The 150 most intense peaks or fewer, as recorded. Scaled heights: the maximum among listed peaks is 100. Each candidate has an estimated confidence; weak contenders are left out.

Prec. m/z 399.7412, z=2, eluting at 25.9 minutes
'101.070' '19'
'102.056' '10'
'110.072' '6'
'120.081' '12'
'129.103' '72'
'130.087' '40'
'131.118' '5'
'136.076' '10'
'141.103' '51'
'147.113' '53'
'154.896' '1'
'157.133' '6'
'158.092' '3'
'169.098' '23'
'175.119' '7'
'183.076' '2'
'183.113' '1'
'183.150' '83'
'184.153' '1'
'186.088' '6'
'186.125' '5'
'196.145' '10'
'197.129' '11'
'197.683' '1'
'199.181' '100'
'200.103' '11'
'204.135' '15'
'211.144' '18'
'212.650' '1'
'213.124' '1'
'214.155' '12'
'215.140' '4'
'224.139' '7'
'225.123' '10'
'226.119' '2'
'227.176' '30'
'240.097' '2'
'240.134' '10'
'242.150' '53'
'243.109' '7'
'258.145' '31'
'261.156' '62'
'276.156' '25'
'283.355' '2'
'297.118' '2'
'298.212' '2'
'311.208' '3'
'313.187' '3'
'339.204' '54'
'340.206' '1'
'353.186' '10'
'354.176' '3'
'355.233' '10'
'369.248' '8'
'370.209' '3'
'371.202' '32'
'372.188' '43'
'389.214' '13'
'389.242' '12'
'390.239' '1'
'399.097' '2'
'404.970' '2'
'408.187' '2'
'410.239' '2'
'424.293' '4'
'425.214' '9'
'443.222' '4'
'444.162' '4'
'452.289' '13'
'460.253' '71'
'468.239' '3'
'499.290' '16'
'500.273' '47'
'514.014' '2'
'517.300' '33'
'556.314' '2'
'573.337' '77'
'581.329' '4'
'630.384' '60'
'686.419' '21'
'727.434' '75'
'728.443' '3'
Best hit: APIQIEK
Conf.: 99%
Close rivals: nothing close
Modified residues: none
Explained intensity: 44%
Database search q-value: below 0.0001
Explained peaks: 727.43 is y6; 129.10 is y1-H2O; 630.38 is y5; 339.20 is int(PIQ); 147.11 is y1; 141.10 is a2; 500.27 is y4-NH3; 130.09 is y1-NH3; 517.30 is y4; 258.15 is y2-H2O; 276.16 is y2; 169.10 is b2; 101.07 is immonium Q; 499.29 is y4-H2O; 452.29 is int(PIQI); 389.24 is y3; 355.23 is int(IQI); 102.06 is immonium E; 581.33 is int(PIQIE); 728.44 is y6 M+1; 410.24 is b4; 340.21 is int(PIQ) M+1
Another precursor seems to contribute: ILIAQGGK (2+, m/z 400.26): 204.14 is y2; 227.18 is b2; 261.16 is y3; 389.21 is y4; 460.25 is y5; 573.34 is y6; 686.42 is y7

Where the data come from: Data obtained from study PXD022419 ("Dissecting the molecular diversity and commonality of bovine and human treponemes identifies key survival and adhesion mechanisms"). Sample conditions: material: cell pellet. Enzyme: trypsin. Instrument = Q Exactive.